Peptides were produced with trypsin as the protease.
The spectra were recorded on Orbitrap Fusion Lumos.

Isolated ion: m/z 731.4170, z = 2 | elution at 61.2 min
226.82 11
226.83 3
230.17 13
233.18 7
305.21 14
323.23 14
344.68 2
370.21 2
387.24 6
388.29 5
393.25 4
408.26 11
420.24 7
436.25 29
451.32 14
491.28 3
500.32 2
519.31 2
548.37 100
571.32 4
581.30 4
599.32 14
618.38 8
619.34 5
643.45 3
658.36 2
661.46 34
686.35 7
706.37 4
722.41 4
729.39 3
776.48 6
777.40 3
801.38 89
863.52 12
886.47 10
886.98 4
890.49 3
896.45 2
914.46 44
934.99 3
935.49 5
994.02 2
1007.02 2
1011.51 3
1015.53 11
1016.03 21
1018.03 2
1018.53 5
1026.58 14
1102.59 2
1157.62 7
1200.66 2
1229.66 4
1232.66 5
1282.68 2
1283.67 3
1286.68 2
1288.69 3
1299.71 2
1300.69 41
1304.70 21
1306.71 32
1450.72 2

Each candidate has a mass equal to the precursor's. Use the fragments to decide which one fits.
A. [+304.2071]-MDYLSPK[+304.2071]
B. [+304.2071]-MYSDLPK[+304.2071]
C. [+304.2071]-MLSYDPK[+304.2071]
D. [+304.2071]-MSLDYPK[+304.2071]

B = [+304.2071]-MYSDLPK[+304.2071].

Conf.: very strong, 99%
Fragment annotation: 451.32 y1, 548.37 y2, 661.46 y3, 776.48 y4, 863.52 y5, 1026.58 y6, 436.25 b1, 599.32 b2, 686.35 b3, 801.38 b4, 914.46 b5, 1011.51 b6, 643.45 y3-H2O, 581.30 b2-H2O, 896.45 b5-H2O, 408.26 a1, 571.32 a2, 658.36 a3, 886.47 a5, 722.41 precursor-H2O^2, 305.21 whole tag